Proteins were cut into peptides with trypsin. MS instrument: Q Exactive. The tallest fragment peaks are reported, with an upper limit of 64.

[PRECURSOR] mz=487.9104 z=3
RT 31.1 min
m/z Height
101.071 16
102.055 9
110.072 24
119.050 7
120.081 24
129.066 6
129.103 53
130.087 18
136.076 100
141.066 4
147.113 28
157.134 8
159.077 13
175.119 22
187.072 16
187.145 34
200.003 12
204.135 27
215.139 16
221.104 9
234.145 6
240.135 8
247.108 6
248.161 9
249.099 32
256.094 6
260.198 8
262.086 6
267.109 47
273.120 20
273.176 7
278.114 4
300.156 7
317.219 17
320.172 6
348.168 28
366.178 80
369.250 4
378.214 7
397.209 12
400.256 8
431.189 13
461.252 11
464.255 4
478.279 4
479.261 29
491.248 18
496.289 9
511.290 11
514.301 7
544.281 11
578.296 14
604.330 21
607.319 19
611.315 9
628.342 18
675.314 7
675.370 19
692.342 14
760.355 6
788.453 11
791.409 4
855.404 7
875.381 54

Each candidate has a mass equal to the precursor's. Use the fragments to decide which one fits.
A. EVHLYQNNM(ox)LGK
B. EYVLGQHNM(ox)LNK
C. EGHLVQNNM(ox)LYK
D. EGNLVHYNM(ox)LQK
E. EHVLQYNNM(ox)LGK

E, peptide EHVLQYNNM(ox)LGK.

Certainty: firm, 99%
Labelled peaks: 147.113 -> y1, 204.135 -> y2, 317.219 -> y3, 464.255 -> y4, 578.296 -> y5, 692.342 -> y6, 855.404 -> y7, 267.109 -> b2, 366.178 -> b3, 479.261 -> b4, 240.135 -> b4^2+, 607.319 -> b5, 129.103 -> y1-H2O, 130.087 -> y1-NH3, 400.256 -> y4-CH4SO, 514.301 -> y5-CH4SO, 628.342 -> y6-CH4SO, 675.314 -> y6-NH3, 791.409 -> y7-CH4SO, 249.099 -> b2-H2O, 348.168 -> b3-H2O, 461.252 -> b4-H2O, 102.055 -> a1, 262.086 -> internal NM(ox), 278.114 -> internal YN, 478.279 -> internal HVLQ, 101.071 -> imm(Q), 110.072 -> imm(H), 136.076 -> imm(Y)
Looks chimeric with: GELALGGETK, 2+, precursor 487.76. Ions: 187.072 -> b2, 248.161 -> y2, 300.156 -> b3, 491.248 -> y5, 604.330 -> y6, 675.370 -> y7, 788.453 -> y8